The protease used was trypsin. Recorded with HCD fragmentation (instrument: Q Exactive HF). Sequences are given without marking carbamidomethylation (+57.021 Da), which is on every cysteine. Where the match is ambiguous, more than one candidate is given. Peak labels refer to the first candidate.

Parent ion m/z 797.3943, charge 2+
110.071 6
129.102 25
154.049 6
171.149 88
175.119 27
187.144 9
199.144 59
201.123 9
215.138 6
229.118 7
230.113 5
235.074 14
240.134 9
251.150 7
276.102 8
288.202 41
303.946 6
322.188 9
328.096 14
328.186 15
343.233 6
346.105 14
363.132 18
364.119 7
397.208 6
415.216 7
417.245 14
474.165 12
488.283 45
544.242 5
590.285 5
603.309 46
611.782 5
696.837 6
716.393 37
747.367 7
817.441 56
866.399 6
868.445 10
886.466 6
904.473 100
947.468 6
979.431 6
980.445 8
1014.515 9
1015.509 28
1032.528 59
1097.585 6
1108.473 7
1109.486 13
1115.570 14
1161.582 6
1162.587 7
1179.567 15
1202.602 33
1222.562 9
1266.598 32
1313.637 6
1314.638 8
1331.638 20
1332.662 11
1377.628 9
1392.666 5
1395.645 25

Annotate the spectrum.
175.119 → y1
288.202 → y2
417.245 → y3
488.283 → y4
603.309 → y5
716.393 → y6
817.441 → y7
904.473 → y8
1032.528 → y9
1179.567 → y10
590.285 → y10++
1266.598 → y11
1395.645 → y12
199.144 → b2
328.186 → b3
415.216 → b4
886.466 → y8-H2O
1014.515 → y9-H2O
1015.509 → y9-NH3
1115.570 → y10-CH4SO
1202.602 → y11-CH4SO
1331.638 → y12-CH4SO
1377.628 → y12-H2O
397.208 → b4-H2O
544.242 → b5-H2O
171.149 → a2
187.144 → int(TL-CO)
201.123 → int(VE-CO)
215.138 → int(TL)
229.118 → int(VE)
235.074 → int(SM[Oxidation])
276.102 → int(M[Oxidation]Q)
346.105 → int(ESM[Oxidation]-H2O)
363.132 → int(SM[Oxidation]Q)
364.119 → int(ESM[Oxidation])

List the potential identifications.
VVESM[Oxidation]QSTLDAEIR
How sure: very strong, 99%

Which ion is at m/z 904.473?
Peak at m/z 904.473, assigned y8: the last 8 residues (STLDAEIR), charge 1+.